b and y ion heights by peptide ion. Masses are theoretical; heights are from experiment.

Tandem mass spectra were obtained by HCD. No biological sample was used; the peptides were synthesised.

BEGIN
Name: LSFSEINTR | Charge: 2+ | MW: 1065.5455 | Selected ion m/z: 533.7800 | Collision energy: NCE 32
175.119, 52 <y1>
201.123, 308 <b2>
276.167, 44 <y2>
316.672, 2 <y5++>
348.192, 14 <b3>
360.188, 11 <y6++>
390.210, 187 <y3>
433.722, 82 <y7++>
435.224, 16 <b4>
477.238, 14 <y8++>
503.294, 362 <y4>
564.266, 6 <b5>
632.336, 402 <y5>
719.368, 1000 <y6>
866.437, 762 <y7>
953.469, 552 <y8>
END

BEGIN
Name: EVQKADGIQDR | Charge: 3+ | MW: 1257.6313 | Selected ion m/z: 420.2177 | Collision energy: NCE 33
175.119, 706 <y1>
229.118, 29 <b2>
266.148, 37 <y4++>
290.146, 323 <y2>
418.204, 1000 <y3>
451.738, 39 <y8++>
515.767, 44 <y9++>
531.289, 139 <y4>
588.310, 583 <y5>
703.337, 374 <y6>
728.357, 25 <b7>
774.374, 365 <y7>
END

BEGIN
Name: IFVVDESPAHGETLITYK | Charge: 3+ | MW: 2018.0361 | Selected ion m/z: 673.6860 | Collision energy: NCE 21
147.113, 8 <y1>
261.160, 626 <b2>
310.176, 7 <y2>
360.228, 234 <b3>
411.224, 14 <y3>
459.297, 54 <b4>
531.285, 6 <y9++>
548.277, 5 <b10++>
574.324, 20 <b5>
615.330, 43 <y11++>
641.309, 4 <b12++>
658.846, 86 <y12++>
703.366, 8 <b6>
723.367, 86 <y13++>
738.440, 5 <y6>
780.881, 385 <y14++>
830.415, 663 <y15++>
879.949, 1000 <y16++>
924.504, 12 <y8>
953.483, 143 <y17++>
1061.563, 4 <y9>
1229.652, 10 <y11>
END

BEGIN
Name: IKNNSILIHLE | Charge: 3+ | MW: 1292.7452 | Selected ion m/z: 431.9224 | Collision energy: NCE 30
148.060, 39 <y1>
242.186, 65 <b2>
261.145, 139 <y2>
279.156, 148 <b5++>
312.689, 171 <y5++>
335.698, 7 <b6++>
356.229, 37 <b3>
398.203, 1000 <y3>
470.272, 44 <b4>
511.287, 381 <y4>
517.311, 18 <b9++>
557.304, 336 <b5>
590.838, 62 <y10++>
624.372, 708 <y5>
670.388, 74 <b6>
737.456, 69 <y6>
783.472, 53 <b7>
824.488, 13 <y7>
1052.573, 14 <y9>
END

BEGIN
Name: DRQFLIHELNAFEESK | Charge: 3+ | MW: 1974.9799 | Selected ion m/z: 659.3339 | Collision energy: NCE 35
147.113, 895 <y1>
234.145, 750 <y2>
272.135, 88 <b2>
330.677, 45 <b5++>
363.187, 220 <y3>
400.194, 62 <b3>
455.748, 638 <b7++>
492.230, 188 <y4>
520.270, 913 <b8++>
547.262, 242 <b4>
576.812, 248 <b9++>
602.286, 204 <y10++>
633.833, 531 <b10++>
639.298, 160 <y5>
660.346, 958 <b5>
669.352, 529 <b11++>
710.336, 130 <y6>
742.886, 127 <b12++>
773.430, 1000 <b6>
807.407, 112 <b13++>
824.378, 232 <y7>
871.928, 72 <b14++>
910.489, 117 <b7>
937.463, 219 <y8>
1039.532, 60 <b8>
1066.505, 159 <y9>
1203.564, 34 <y10>
END

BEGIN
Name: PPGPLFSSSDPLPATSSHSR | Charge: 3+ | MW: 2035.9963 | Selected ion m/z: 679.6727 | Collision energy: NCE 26
337.664, 11 <y6++>
373.183, 9 <y7++>
421.709, 873 <y8++>
462.271, 32 <b5>
478.251, 11 <y9++>
486.242, 29 <y4>
526.778, 51 <y10++>
573.274, 60 <y5>
609.340, 70 <b6>
674.322, 135 <y6>
696.372, 10 <b7>
745.359, 86 <y7>
783.404, 13 <b8>
842.411, 1000 <y8>
870.436, 35 <b9>
888.434, 9 <b18++>
955.496, 25 <y9>
985.463, 690 <b10>
1082.515, 25 <b11>
1167.575, 33 <y11>
1195.599, 386 <b12>
END

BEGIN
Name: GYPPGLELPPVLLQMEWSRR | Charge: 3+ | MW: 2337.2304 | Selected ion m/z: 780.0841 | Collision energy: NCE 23
175.119, 16 <y1>
221.092, 78 <b2>
318.145, 161 <b3>
415.198, 34 <b4>
472.219, 16 <b5>
585.303, 49 <b6>
714.346, 50 <b7>
756.411, 97 <y12++>
812.953, 77 <y13++>
827.430, 19 <b8>
877.475, 165 <y14++>
934.017, 43 <y15++>
962.527, 105 <y16++>
1011.054, 1000 <y17++>
1059.580, 153 <y18++>
END

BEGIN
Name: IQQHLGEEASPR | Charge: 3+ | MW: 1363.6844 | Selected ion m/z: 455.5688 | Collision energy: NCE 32
136.589, 4 <y2++>
175.119, 93 <y1>
180.106, 15 <y3++>
242.150, 113 <b2>
254.137, 18 <b4++>
272.172, 181 <y2>
359.204, 196 <y3>
370.208, 27 <b3>
403.711, 10 <b7++>
430.241, 372 <y4>
468.233, 10 <b8++>
498.249, 269 <y9++>
507.267, 92 <b4>
547.267, 82 <b10++>
559.283, 309 <y5>
562.278, 17 <y10++>
620.352, 19 <b5>
626.307, 33 <y11++>
688.326, 127 <y6>
745.348, 1000 <y7>
858.432, 516 <y8>
935.458, 14 <b8>
995.490, 208 <y9>
END

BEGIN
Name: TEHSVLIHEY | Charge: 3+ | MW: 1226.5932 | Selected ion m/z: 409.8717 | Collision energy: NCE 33
182.081, 237 <y1>
184.582, 22 <b3++>
228.098, 42 <b4++>
231.098, 22 <b2>
277.632, 6 <b5++>
281.137, 9 <y4++>
311.124, 46 <y2>
337.679, 43 <y5++>
368.156, 417 <b3>
390.716, 25 <b7++>
448.183, 1000 <y3>
455.188, 387 <b4>
459.246, 18 <b8++>
499.259, 60 <y8++>
554.257, 147 <b5>
561.267, 365 <y4>
563.780, 21 <y9++>
667.341, 147 <b6>
674.351, 196 <y5>
773.419, 23 <y6>
780.425, 41 <b7>
860.451, 70 <y7>
END

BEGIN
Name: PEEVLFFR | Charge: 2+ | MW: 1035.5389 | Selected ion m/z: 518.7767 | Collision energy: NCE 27
175.119, 84 <y1>
227.103, 584 <b2>
322.187, 72 <y2>
356.145, 369 <b3>
455.214, 167 <b4>
469.256, 233 <y3>
470.250, 58 <y7++>
568.298, 75 <b5>
582.340, 423 <y4>
681.408, 291 <y5>
810.451, 1000 <y6>
939.493, 634 <y7>
END